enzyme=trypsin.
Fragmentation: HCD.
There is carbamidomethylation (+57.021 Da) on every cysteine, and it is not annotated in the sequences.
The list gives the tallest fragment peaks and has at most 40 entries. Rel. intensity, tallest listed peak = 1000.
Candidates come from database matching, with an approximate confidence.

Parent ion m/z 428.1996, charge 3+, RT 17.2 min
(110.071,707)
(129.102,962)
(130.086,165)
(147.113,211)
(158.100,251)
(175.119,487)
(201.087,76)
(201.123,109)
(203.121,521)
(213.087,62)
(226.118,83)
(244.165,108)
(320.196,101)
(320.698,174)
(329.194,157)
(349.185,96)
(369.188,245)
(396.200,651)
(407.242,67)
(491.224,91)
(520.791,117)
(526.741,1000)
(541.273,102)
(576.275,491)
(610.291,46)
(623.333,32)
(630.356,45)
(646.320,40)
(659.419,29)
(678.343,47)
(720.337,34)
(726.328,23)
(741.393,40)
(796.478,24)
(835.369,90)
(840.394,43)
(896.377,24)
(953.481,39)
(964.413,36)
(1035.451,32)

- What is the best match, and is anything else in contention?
  #1 MVAEDNERYR 0.99

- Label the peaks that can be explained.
  m/z 175.119: y1
m/z 369.188: y5(2+)
m/z 491.224: y7(2+)
m/z 526.741: y8(2+)
m/z 576.275: y9(2+)
m/z 720.337: y5-NH3
m/z 835.369: y6-NH3
m/z 964.413: y7-NH3
m/z 1035.451: y8-NH3
m/z 203.121: a2

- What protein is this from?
  Dystonin (DST, Q03001), residues 5801 to 5810.

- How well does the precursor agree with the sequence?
  Referenced to the computed m/z of 428.1997, the error is -0.2 ppm.

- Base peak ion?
  The peak at m/z 526.741 is the ion y8(2+), which here means the last 8 residues (AEDNERYR), charge 2+.

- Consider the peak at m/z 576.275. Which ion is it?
  It is y9(2+) at m/z 576.275: the last 9 residues (VAEDNERYR), charge 2+.